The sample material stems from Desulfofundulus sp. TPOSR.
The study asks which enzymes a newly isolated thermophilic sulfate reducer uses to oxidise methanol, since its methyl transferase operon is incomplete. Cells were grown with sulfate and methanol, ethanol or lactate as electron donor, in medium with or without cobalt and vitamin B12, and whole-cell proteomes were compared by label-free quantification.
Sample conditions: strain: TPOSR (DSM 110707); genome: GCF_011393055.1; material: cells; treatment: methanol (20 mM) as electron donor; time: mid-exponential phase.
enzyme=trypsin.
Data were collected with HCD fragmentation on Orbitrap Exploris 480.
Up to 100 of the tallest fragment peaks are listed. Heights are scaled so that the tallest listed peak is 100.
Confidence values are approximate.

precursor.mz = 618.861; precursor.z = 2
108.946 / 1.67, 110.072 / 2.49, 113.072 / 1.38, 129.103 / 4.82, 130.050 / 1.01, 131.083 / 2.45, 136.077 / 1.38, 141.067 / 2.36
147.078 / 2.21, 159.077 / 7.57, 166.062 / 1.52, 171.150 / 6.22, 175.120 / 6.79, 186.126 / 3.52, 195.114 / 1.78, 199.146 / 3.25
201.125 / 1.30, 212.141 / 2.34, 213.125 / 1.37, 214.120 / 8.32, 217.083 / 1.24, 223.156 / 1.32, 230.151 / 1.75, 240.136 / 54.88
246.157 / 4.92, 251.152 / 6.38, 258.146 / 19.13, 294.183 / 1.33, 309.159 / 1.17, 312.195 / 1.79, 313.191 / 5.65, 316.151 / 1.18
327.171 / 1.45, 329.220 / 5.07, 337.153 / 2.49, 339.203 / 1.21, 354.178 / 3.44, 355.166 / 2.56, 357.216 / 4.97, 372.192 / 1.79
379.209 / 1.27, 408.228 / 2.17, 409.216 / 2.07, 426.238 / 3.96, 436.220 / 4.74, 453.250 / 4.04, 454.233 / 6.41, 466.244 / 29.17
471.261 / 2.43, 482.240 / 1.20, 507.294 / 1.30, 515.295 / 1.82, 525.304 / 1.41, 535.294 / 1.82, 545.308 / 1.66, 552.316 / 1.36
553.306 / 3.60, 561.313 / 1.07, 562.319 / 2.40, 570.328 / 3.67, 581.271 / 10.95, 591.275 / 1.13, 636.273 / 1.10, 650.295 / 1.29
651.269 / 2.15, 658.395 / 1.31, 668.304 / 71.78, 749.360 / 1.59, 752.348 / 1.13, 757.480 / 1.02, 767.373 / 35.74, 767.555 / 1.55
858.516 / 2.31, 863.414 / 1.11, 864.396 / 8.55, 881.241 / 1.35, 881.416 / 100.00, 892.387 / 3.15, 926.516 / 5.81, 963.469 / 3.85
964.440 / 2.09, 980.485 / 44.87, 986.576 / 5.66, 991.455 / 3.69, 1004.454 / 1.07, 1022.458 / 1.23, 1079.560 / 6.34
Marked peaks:
y1	175.12
y2	246.16
y5	545.31
y6	658.40
y8	858.52
y9	986.58
y10^2	562.32
b2	251.15
b3	379.21
y4-NH3	471.26
y10-H2O^2	553.31
b5-H2O	561.31
a2	223.16
H immonium	110.07
Possible sequences:
- LHQTVIGLEAR (60%)